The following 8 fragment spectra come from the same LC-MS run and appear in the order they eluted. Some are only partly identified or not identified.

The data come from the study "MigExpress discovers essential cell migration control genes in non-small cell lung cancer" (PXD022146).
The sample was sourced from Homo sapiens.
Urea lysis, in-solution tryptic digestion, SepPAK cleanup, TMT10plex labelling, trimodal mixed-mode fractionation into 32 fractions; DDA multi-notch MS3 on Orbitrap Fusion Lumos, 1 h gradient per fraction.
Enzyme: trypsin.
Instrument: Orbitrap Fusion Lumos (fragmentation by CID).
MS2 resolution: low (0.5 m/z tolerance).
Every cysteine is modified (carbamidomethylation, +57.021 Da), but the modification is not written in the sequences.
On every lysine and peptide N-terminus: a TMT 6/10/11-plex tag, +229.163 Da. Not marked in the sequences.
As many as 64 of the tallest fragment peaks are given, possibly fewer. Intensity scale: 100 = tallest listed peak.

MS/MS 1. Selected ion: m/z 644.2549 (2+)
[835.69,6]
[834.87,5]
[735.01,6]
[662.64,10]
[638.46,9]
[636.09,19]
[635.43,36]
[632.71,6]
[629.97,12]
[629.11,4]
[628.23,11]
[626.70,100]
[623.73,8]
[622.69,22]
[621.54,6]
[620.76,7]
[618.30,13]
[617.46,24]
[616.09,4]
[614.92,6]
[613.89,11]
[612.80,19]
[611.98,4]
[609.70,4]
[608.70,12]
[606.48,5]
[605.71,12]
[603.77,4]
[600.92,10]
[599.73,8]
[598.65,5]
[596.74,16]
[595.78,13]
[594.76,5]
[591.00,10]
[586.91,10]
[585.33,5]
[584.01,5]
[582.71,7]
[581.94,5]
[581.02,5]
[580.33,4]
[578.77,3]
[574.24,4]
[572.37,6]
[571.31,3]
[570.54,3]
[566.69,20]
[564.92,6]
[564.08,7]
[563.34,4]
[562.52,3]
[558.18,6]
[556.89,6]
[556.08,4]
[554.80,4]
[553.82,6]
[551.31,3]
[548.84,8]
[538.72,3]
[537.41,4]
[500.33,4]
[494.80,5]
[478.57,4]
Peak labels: no assignments
Candidates, best first: no confident match

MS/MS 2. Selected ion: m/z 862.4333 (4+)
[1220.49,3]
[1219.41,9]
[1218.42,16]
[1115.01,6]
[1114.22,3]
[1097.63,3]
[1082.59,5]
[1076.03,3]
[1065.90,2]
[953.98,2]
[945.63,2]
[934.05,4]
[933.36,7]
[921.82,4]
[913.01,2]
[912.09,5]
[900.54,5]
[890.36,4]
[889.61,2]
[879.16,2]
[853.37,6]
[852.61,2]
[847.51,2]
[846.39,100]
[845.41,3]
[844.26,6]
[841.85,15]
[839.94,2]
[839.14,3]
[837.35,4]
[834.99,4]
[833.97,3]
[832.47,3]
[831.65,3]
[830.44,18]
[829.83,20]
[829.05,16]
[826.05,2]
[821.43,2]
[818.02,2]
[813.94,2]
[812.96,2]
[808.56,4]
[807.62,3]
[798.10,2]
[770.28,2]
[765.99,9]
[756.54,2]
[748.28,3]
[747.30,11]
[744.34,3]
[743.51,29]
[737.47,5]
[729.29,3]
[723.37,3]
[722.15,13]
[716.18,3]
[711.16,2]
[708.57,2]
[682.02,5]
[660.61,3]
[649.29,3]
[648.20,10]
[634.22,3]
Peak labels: no assignments
Candidates, best first: no reliable match

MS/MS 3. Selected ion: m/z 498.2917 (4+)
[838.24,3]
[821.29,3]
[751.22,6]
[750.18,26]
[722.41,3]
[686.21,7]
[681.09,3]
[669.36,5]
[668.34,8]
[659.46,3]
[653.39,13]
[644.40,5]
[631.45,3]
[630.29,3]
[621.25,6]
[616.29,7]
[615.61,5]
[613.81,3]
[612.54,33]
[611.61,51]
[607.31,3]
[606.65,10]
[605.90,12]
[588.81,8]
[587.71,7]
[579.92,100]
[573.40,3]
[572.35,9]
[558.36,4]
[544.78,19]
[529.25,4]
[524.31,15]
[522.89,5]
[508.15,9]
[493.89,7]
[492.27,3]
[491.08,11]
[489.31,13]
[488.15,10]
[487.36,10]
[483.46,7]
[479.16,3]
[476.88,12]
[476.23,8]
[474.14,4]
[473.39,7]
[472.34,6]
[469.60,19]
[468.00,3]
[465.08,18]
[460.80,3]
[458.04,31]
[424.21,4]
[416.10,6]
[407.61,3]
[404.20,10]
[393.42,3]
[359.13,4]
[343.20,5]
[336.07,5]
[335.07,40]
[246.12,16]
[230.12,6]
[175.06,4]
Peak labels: no assignments
Candidates, best first: not identified

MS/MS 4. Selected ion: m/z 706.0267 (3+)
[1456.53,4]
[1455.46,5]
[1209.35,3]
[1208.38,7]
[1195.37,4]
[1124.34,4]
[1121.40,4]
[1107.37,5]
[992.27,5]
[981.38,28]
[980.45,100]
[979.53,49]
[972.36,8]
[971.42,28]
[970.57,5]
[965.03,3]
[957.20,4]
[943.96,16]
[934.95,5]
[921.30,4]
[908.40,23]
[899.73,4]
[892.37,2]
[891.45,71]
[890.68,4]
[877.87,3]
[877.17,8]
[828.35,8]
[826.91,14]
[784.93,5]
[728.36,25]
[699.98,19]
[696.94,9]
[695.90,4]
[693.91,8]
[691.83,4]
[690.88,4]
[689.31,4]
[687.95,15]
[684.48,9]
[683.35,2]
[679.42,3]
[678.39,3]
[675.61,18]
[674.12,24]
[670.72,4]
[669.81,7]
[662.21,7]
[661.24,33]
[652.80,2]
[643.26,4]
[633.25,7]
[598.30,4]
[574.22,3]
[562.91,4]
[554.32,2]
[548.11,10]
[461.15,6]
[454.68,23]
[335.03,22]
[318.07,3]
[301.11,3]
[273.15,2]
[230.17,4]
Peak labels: no assignments
Candidates, best first: unidentified

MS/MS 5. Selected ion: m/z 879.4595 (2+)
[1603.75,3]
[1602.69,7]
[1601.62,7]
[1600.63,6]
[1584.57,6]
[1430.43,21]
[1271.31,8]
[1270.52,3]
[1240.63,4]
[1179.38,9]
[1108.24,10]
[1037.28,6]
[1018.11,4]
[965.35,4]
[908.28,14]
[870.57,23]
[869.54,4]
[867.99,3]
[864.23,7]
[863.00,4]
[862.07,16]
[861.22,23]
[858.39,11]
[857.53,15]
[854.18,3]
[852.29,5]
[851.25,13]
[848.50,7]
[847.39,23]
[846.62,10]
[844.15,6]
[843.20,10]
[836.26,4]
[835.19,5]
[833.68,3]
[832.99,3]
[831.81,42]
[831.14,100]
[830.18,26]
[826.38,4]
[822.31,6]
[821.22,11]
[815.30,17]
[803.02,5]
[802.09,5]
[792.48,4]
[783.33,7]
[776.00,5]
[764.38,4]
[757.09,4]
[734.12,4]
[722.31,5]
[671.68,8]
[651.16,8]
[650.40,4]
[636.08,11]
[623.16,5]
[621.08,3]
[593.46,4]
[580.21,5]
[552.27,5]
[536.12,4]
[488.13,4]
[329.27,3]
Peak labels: no assignments
Candidates, best first: no confident match

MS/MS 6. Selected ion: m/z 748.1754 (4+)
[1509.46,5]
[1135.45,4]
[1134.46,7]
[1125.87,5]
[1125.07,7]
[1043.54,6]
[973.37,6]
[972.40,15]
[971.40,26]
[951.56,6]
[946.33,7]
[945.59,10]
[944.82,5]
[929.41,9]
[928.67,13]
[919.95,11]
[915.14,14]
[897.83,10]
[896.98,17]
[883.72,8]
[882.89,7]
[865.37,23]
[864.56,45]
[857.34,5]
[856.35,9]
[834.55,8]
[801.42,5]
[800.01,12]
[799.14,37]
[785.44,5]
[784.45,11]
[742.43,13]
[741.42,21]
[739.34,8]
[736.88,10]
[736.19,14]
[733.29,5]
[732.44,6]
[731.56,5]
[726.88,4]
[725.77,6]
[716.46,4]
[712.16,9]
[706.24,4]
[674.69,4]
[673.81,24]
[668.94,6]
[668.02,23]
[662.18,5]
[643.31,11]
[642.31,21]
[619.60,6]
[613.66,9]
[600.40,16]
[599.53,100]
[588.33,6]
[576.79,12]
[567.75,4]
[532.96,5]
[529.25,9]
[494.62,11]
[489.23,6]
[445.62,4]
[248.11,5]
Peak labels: no assignments
Candidates, best first: none found

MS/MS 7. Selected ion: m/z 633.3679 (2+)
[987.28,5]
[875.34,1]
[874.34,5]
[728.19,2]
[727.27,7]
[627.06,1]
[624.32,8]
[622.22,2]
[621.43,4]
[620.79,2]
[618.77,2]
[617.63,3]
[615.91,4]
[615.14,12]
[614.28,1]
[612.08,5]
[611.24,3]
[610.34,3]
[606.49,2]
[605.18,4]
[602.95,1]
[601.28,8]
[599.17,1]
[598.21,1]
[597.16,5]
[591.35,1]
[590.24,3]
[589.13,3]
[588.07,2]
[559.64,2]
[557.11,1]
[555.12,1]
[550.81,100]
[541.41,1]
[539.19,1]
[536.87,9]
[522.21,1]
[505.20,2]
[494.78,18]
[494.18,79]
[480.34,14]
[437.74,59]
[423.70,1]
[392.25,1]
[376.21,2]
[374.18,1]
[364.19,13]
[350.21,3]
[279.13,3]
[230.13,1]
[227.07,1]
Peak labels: no assignments
Candidates, best first: unassigned

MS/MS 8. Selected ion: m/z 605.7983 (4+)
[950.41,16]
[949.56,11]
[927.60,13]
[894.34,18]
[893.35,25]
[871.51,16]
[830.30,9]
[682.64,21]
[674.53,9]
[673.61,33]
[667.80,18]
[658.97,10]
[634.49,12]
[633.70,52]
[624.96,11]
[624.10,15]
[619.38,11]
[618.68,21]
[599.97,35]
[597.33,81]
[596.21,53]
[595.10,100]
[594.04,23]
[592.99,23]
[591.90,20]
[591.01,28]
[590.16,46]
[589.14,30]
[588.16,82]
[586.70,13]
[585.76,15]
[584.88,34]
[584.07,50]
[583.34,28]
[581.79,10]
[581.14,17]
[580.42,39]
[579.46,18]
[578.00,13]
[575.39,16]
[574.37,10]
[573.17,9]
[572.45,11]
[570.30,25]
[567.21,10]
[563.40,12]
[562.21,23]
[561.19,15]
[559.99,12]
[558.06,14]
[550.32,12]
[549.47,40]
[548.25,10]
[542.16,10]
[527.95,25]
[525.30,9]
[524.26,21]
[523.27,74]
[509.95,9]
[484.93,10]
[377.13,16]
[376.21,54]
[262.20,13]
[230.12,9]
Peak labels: no assignments
Candidates, best first: no reliable match